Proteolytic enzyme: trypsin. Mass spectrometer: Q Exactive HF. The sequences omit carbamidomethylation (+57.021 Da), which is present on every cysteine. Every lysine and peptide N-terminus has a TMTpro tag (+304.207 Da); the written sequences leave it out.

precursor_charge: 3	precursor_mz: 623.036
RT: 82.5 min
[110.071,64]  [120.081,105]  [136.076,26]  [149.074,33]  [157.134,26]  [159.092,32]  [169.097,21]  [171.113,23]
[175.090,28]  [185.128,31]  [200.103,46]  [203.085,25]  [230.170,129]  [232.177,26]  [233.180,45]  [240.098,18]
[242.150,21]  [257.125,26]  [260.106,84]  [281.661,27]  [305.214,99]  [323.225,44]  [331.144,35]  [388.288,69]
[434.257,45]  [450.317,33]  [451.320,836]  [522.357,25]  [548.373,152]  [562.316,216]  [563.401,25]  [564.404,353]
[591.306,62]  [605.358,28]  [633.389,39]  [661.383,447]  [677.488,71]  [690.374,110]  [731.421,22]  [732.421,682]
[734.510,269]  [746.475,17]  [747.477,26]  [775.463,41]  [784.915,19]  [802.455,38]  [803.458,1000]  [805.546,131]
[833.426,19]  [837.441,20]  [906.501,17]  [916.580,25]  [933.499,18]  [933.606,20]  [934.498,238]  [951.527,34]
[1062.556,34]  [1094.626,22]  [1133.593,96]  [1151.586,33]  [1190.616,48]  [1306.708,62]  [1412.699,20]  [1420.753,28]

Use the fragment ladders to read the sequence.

Precursor: m/z 623.036; charge: 3+; neutral mass: 1866.086 Da.

y ions: C-terminus first, starting mass water plus a proton (19.018):
y1 451.320: +432.302 = K(+304.21)
y2 564.404: +113.084 = L/I
y3 677.488: +113.084 = L/I
y4 734.510: +57.022 = G
y5 805.546: +71.036 = A
y6 933.606: +128.060 = Q
Gap between the last y ion and the whole peptide (MH+): 933.49 = an unread stretch

b-ion ladder, read starting at the N-terminus, from a single proton (1.007):
b1 434.257: +433.250 = E with the terminal +304.21
b2 562.316: +128.059 = Q
b3 661.383: +99.067 = V
b4 732.421: +71.038 = A
b5 803.458: +71.037 = A
b6 934.498: +131.040 = M
b7 1062.556: +128.058 = Q
b8 1133.593: +71.037 = A
b9 1190.616: +57.023 = G
MH+ less water exceeds the last b ion by 658.47, corresponding to an unread stretch

Peptide: EQVAAMQAGLLK | calculated mass: 1866.089 Da. These steps cannot tell L from I.

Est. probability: 99%
Assigned peaks:
451.32 → y1
564.40 → y2
677.49 → y3
734.51 → y4
805.55 → y5
933.61 → y6
434.26 → b1
562.32 → b2
661.38 → b3
732.42 → b4
803.46 → b5
934.50 → b6
1062.56 → b7
1133.59 → b8
1190.62 → b9
916.58 → y6-NH3
633.39 → a3
775.46 → a5
906.50 → a6
171.11 → internal-VA
175.09 → internal-AM-CO
200.10 → internal-QA
203.09 → internal-AM
242.15 → internal-VAA
257.13 → internal-QAG
260.11 → internal-MQ
331.14 → internal-AMQ
305.21 → tag ion